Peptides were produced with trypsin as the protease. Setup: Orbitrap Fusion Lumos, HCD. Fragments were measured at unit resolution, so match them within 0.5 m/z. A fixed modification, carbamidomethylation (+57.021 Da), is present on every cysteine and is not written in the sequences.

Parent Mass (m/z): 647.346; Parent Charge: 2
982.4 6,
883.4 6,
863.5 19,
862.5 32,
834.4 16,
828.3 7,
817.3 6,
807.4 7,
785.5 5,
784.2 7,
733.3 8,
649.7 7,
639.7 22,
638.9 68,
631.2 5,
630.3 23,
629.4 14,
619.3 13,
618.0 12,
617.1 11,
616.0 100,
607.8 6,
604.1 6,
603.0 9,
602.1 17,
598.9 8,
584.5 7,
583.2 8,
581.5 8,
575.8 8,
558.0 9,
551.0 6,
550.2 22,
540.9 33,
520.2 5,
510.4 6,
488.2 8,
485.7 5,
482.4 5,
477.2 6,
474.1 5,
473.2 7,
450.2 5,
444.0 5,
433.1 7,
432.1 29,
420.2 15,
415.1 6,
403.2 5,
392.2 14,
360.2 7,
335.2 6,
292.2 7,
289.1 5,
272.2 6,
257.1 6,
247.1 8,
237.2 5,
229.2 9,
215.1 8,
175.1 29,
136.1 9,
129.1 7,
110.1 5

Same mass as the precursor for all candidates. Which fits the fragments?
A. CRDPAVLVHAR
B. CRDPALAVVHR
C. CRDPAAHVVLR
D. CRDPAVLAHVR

B. Tally of matched b and y ions: 4 for A, 8 for B, 3 for C and 6 for D.

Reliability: 0.99
Matched peaks: 862.5 = y8, 175.1 = y1, 432.1 = b3, 863.5 = y8 isotope, 581.5 = y5, 583.2 = b5-NH3, 433.1 = b3 isotope, 784.2 = b7, 415.1 = b3-NH3, 982.4 = b9, 510.4 = y4, 883.4 = b8, 110.1 = H immonium, 289.1 = a2